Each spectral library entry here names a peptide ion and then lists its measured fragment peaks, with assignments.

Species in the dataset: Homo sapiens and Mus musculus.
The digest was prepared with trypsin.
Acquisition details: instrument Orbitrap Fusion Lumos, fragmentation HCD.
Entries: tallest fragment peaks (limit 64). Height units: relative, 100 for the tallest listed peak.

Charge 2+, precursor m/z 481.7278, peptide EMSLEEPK
147.113 8 y1
167.082 43
173.129 24 int SL-CO
178.281 4
185.092 22
199.072 3
201.124 8 int SL
215.085 11
226.082 3
226.155 9 y2-H2O
233.096 27 a2
243.080 8 b2-H2O
243.134 4 int LE
244.166 77 y2
259.093 4 int EE
261.091 5 b2
279.198 9
308.171 3 y5++
312.102 4
330.112 11 b3-H2O
330.166 4 int SLE
334.733 3
343.246 19
351.687 5 y6++
355.198 31 y3-H2O
373.209 11 y3
394.904 3
395.896 3
397.191 18
400.579 2
415.201 6
425.186 5
432.573 5
432.906 5
433.240 3
437.186 7
438.260 5
438.576 21
438.910 26
439.243 9
443.196 4 b4-H2O
459.209 3 int SLEE
469.595 3
469.927 3
475.270 7
475.602 12
475.935 8
476.267 3
479.290 5
484.240 21 y4-H2O
502.251 59 y4
513.959 8
514.293 7
527.304 5
591.350 11
615.334 27 y5
657.359 3
657.861 3
684.356 7 y6-H2O
702.367 100 y6
729.335 3
757.329 8
815.385 3
833.405 6 y7
Match confidence: 99%

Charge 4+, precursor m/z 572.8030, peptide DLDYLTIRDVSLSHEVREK
147.113 3 y1
159.092 9
178.280 3
183.113 7
199.181 8
201.124 61 a2
227.176 3
229.119 11 b2
233.096 3
251.103 6
261.091 4
344.146 5 b3
372.225 3
399.218 5 y6++
442.734 4 y7++
443.197 3
459.257 7
490.304 7
531.326 4 y4
556.973 6 y14+++
563.262 4
564.045 3
566.799 5
592.326 3 y10++
594.668 10 y15+++
601.966 3
602.091 5
602.215 6
602.341 10
602.466 5
604.346 10
623.338 10
631.840 4
644.667 6
649.022 22 y16+++
656.339 8
660.368 6 y5
679.882 4
680.384 4
681.361 7
685.424 4
687.365 67 y17+++
687.699 100 y17+++ iso1
691.857 7
717.430 13
728.388 3
743.333 3
744.404 6
744.904 13
745.404 22
772.457 14
797.427 4 y6
801.944 4
814.369 8
834.955 5 y14++
877.445 2
884.459 4 y7
885.541 8
891.497 5 y15++
903.508 7
974.544 3
1000.448 4
1063.541 3
1263.660 4
Match confidence: 99%